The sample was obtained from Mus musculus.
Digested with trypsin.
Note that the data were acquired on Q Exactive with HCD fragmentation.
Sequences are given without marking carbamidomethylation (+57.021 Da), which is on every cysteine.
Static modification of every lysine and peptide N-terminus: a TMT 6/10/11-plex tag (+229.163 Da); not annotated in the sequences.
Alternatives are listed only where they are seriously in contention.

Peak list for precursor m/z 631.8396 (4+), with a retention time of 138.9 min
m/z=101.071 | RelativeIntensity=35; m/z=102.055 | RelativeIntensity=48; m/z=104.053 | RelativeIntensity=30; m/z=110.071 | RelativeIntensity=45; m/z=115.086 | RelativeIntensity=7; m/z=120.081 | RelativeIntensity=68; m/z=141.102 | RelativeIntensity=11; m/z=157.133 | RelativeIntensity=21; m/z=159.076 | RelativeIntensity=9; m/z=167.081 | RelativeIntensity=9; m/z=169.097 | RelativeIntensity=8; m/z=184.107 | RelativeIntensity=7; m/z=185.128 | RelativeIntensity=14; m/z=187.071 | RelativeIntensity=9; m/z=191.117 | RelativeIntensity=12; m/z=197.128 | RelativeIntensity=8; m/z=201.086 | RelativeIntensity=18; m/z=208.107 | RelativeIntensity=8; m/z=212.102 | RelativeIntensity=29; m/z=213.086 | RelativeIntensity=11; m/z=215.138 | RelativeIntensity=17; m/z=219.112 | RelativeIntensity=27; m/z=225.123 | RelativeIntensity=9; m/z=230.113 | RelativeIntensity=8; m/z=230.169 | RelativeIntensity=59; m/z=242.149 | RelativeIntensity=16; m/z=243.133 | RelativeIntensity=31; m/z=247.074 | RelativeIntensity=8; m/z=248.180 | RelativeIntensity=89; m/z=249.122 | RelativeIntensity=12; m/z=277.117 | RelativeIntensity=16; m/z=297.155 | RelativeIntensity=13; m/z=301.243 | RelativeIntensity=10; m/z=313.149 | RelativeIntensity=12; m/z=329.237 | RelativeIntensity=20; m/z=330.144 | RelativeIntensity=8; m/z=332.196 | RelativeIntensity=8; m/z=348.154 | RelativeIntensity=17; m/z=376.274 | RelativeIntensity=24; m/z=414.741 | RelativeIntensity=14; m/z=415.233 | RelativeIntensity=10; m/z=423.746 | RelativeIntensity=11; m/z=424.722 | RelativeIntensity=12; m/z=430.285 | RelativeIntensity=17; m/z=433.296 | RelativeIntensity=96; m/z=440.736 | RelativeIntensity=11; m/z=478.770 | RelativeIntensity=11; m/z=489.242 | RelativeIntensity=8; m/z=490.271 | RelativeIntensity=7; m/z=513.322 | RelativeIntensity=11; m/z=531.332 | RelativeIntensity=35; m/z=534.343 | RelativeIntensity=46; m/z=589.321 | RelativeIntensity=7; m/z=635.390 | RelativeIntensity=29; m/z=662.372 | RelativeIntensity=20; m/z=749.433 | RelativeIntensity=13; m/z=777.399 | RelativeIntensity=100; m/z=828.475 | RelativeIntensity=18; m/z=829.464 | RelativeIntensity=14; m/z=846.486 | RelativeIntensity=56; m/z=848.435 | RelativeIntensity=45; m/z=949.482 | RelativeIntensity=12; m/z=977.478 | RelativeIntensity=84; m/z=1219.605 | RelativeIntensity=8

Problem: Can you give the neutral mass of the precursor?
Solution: (m/z − 1.00728) × 4 = 2523.329 Da.

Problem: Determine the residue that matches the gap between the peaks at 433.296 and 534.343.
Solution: The gap equals 101.047 and corresponds to threonine (T), which has a residue mass of 101.048.

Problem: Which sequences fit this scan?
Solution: VTTMDAELEFAIQPNTTGK (confidence 99%)

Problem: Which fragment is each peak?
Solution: 777.40 is b(5), 433.30 is y(2), 977.48 is b(7), 120.08 is imm. F, 230.17 is cleaved tag, 846.49 is y(6), 102.06 is imm. E, 534.34 is y(3), 848.44 is b(6), 101.07 is imm. Q, 531.33 is b(3), 243.13 is internal EL, 104.05 is imm. M, 635.39 is y(4), 212.10 is internal PN, 219.11 is internal FA, 376.27 is y(1), 157.13 is internal AI-28, 662.37 is b(4), 329.24 is b(1), 828.48 is y(6)-18, 201.09 is internal AE, 215.14 is internal EL-28, 430.29 is b(2), 348.15 is internal EFA, 242.15 is internal IQ, 277.12 is internal EF, 414.74 is y(6)-18^2+, 829.46 is y(6)-17, 185.13 is internal AI, 749.43 is y(5), 249.12 is internal EF-28, 949.48 is a(7), 191.12 is internal FA-28, 313.15 is internal PNT, 513.32 is b(3)-18, 423.75 is y(6)^2+, 478.77 is y(7)-18^2+, 415.23 is y(6)-17^2+, 301.24 is a(1), 159.08 is internal TG, 225.12 is internal EL-18, 187.07 is internal DA, 330.14 is internal EFA-18, 247.07 is internal MD, 332.20 is internal FAI, 1219.61 is b(9), 184.11 is internal PN-28